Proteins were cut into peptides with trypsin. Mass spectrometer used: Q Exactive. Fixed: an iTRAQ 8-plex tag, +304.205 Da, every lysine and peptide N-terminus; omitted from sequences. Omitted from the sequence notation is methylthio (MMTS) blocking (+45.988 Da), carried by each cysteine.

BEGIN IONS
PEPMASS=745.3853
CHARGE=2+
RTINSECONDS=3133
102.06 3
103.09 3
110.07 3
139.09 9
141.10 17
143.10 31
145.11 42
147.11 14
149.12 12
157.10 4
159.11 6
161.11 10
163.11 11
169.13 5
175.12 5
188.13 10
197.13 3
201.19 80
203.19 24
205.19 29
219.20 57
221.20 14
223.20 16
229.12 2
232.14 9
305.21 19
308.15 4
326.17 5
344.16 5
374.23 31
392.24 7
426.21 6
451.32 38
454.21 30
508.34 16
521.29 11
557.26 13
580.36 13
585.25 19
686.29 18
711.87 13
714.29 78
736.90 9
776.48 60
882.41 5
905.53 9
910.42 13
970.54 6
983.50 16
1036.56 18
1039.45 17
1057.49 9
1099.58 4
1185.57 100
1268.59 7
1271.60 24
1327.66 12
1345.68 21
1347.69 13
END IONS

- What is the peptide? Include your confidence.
  CMEPVEK
Conf.: secure

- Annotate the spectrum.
  y1 = 451.32; y2 = 580.36; y4 = 776.48; y5 = 905.53; y6 = 1036.56; b1 = 454.21; b2 = 585.25; b3 = 714.29; b5 = 910.42; b6 = 1039.45; a1 = 426.21; a2 = 557.26; a3 = 686.29; internal EPV = 326.17; cleaved tag = 305.21

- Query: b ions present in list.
  b1, b2, b3, b5 and b6.